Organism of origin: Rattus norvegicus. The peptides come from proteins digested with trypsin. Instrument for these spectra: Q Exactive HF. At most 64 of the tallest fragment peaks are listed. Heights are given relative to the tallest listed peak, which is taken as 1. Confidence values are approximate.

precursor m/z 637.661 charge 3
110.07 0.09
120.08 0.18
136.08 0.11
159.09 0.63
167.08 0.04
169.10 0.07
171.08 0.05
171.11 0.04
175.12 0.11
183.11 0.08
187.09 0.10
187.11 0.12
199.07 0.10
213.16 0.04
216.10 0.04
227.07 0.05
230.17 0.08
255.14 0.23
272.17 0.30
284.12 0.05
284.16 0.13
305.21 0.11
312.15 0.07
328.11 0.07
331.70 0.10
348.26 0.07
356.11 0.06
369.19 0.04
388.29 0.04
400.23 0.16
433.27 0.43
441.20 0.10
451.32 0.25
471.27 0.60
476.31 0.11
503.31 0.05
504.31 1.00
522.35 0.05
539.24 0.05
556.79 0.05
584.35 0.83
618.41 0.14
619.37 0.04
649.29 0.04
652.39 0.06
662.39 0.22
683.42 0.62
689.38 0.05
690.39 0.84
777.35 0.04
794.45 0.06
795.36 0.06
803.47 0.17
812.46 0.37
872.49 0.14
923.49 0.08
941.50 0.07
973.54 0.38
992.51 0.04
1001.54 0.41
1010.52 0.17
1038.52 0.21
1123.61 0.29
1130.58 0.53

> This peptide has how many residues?
The peptide has 13 residues.

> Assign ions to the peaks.
175.12: y1 | 272.17: y2 | 400.23: y3 | 471.27: y4 | 584.35: y5 | 683.42: y6 | 812.46: y7 | 941.50: y8 | 433.27: b1 | 504.31: b2 | 690.39: b3 | 803.47: b4 | 255.14: y2-17 | 794.45: y7-18 | 923.49: y8-18 | 1010.52: y9-98 | 1123.61: y10-98 | 872.49: b5-98 | 1001.54: b6-98 | 1130.58: b7-98 | 476.31: a2 | 662.39: a3 | 213.16: int(VL) | 159.09: immonium W | 305.21: cleaved tag

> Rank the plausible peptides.
[+304.2071]-QAWLS[+79.9663]EEVLAQPR, 99%